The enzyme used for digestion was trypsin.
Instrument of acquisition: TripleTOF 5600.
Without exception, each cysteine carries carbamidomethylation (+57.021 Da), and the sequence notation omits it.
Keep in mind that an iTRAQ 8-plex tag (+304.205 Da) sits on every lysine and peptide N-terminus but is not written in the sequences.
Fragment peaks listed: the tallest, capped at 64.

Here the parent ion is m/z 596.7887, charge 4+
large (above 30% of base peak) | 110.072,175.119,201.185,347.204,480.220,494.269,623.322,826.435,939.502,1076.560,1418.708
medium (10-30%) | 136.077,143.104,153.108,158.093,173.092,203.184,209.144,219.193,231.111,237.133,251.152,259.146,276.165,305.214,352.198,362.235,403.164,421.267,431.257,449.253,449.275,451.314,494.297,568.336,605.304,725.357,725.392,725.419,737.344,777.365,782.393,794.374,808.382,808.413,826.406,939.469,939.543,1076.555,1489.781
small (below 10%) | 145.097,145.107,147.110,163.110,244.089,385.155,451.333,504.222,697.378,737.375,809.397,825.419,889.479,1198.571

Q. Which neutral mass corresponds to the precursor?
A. 2383.126 Da; that is (m/z − 1.00728) times 4.

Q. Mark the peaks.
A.
175.119: y1
276.165: y2
347.204: y3
494.269: y4
623.322: y5
737.344: y6
794.374: y7
362.235: b1
449.275: b2
725.392: b4
826.435: b5
939.502: b6
1076.560: b7
1418.708: b10
1489.781: b11
158.093: y1-NH3
259.146: y2-NH3
605.304: y5-H2O
777.365: y7-NH3
431.257: b2-H2O
808.413: b5-H2O
421.267: a2
568.336: a3
697.378: a4
145.097: internal AT-CO
173.092: internal AT
209.144: internal HV-CO
237.133: internal HV
244.089: internal QD
251.152: internal IH
352.198: internal TIH
480.220: internal HVQD
110.072: imm H
305.214: cleaved tag

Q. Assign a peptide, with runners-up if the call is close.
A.
* GSFETIHVQDATGNEFATR, 0.99

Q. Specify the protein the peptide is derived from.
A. 40S ribosomal protein S4 (Ahy_B09g098635, A0A444XRT3), residues 203 to 221 (not unique: other genes encoding it, 1).

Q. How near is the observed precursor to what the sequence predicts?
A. From the calculated m/z, 596.8001, an error of -19.0 ppm follows.

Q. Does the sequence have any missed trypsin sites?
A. Missed sites: 0.